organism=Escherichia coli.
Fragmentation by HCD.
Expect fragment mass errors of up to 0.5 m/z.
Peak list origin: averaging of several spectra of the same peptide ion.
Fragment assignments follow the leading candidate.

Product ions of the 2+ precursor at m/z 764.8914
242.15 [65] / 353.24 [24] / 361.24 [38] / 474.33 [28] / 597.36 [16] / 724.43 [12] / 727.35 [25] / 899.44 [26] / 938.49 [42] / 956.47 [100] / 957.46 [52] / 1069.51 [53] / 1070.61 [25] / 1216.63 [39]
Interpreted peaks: {"y(7)": 727.35, "y(9)": 899.44, "y(10)": 956.47, "y(11)": 1069.51, "y(12)": 1216.63, "b(3)": 242.15, "y(3)-18": 353.24, "y(6)-17": 597.36, "y(10)-18": 938.49, "y(10) M+1": 957.46, "y(11) M+1": 1070.61}
Putative peptide: AAVAFLGTAIDAGHTN [90%]
Modified residues: none
Monoisotopic mass: 1527.7682 Da
Explained intensity: 86%
Backbone bonds with an ion: 6 of 15
Order not fixed by the main ion series: A1-V3, T8-A9, I10-N16